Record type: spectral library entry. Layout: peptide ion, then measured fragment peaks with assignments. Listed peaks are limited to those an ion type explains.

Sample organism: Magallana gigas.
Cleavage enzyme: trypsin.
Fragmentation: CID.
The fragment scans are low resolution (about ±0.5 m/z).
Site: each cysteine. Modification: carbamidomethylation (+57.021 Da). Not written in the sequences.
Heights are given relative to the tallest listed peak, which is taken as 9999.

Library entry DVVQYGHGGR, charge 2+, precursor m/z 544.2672
187.12 / 1229 a2; 215.12 / 1467 b2; 289.23 / 848 y3; 387.71 / 849 y7^2;
426.31 / 1038 y4; 437.40 / 5097 y8^2; 442.31 / 659 b4; 483.24 / 3801 y5;
484.31 / 935 y5 13C; 486.84 / 1991 y9^2; 535.37 / 9999 precursor-H2O^2; 605.29 / 561 b5;
646.32 / 4270 y6; 647.34 / 1260 y6 13C; 774.36 / 3855 y7; 775.34 / 994 y7 13C;
799.37 / 597 b7; 873.42 / 1265 y8
Certainty: confident

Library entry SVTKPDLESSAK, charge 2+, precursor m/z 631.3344
392.29 / 615 y4; 488.00 / 1173 y9^2; 538.42 / 2479 y10^2; 622.54 / 5458 precursor-H2O^2;
828.53 / 329 y8-H2O; 846.46 / 9999 y8; 847.47 / 3435 y8 13C; 870.52 / 326 b8;
974.53 / 464 y9; 1075.59 / 536 y10; 1076.62 / 373 y10 13C; 1115.49 / 413 b11
Certainty: confident

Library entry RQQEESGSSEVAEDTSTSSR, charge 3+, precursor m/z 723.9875
349.24 / 1244 y3; 450.24 / 3019 y4; 537.28 / 2773 y5; 559.90 / 3218 b10^2;
609.44 / 6778 b11^2; 638.32 / 2228 y6; 644.97 / 7816 b12^2; 709.48 / 8518 b13^2;
735.37 / 951 y7-H2O; 753.35 / 4026 y7; 754.42 / 1211 y7 13C; 817.59 / 9999 b15^2;
861.11 / 6352 b16^2; 864.46 / 1825 y8-H2O; 882.37 / 3995 y8; 883.38 / 1580 y8 13C;
911.61 / 6503 b17^2; 935.44 / 1929 y9-H2O; 936.61 / 1365 y9-H2O 13C; 953.42 / 3386 y9;
954.72 / 5611 b18^2; 1118.44 / 1223 b10; 1217.62 / 1082 b11
Certainty: confident

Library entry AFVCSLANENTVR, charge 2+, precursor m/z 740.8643
375.35 / 1170 y3; 472.38 / 1075 y4-NH3; 489.31 / 2414 y4; 573.36 / 1020 y10-H2O^2;
582.40 / 1989 y10^2; 601.29 / 1817 y5-NH3; 618.36 / 2143 y5; 632.00 / 5786 y11^2;
660.42 / 1705 b6-H2O; 678.41 / 2805 b6; 679.37 / 1372 b6 13C; 696.55 / 1116 y12-H2O^2;
705.61 / 2496 y12^2; 731.72 / 9999 precursor-H2O^2; 803.42 / 6420 y7; 863.48 / 980 b8;
916.48 / 2042 y8; 986.60 / 1053 y9-NH3; 992.41 / 1457 b9; 1003.51 / 3636 y9;
1163.58 / 2185 y10; 1306.55 / 1173 b12
Certainty: confident